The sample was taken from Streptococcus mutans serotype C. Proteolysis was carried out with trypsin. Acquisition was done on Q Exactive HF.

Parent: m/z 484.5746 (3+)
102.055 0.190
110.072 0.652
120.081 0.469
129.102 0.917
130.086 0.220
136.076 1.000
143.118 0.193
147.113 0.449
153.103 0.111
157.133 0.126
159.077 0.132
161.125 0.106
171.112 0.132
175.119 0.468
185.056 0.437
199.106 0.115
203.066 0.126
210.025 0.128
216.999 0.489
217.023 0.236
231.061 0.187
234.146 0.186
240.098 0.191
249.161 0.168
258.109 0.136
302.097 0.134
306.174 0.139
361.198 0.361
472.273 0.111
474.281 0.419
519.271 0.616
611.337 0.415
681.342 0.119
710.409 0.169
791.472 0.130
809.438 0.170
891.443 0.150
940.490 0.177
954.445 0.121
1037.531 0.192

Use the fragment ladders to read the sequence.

For precursor m/z 484.5746 and charge 3+: neutral mass 1450.702 Da.

Take water plus a proton (19.018) as the start and read the y series from the C-terminus:
y1 147.113: +128.095 = K
y(n) 681.342: +534.229 = a gap, left open
y(n) 809.438: +128.096 = K
y(n) 940.490: +131.052 = M
y(n) 1037.531: +97.041 = P
What remains between the final y ion and the whole peptide (MH+)? 414.18 = a gap, left open

b-ion ladder, read starting at the N-terminus, from a single proton (1.007):
b2 231.061: +230.054 = possibly D + D
b3 302.097: +71.036 = A

Joining the ladders at b 302.097 and y 1037.531: 113.09 = L/I

So far the sequence reads (230.054 Da)ALPMK(534.229 Da)K, with masses in place of the unread parts. Each L may be isoleucine.

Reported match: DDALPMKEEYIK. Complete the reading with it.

DD accounts for the 230.054 gap (calc. 230.054).
EEYI accounts for the 534.229 gap (calc. 534.233).
Peptide mass: 1450.701 Da (calculated).

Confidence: 0.99
Interpreted peaks: 136.076: immonium Y | 129.102: y(1)-18 | 519.271: y(8)(2+) | 147.113: y(1) | 611.337: y(10)(2+) | 130.086: y(1)-17 | 1037.531: y(8) | 102.055: immonium E | 231.061: b(2) | 940.490: y(7) | 809.438: y(6) | 302.097: b(3) | 203.066: a(2) | 681.342: y(5)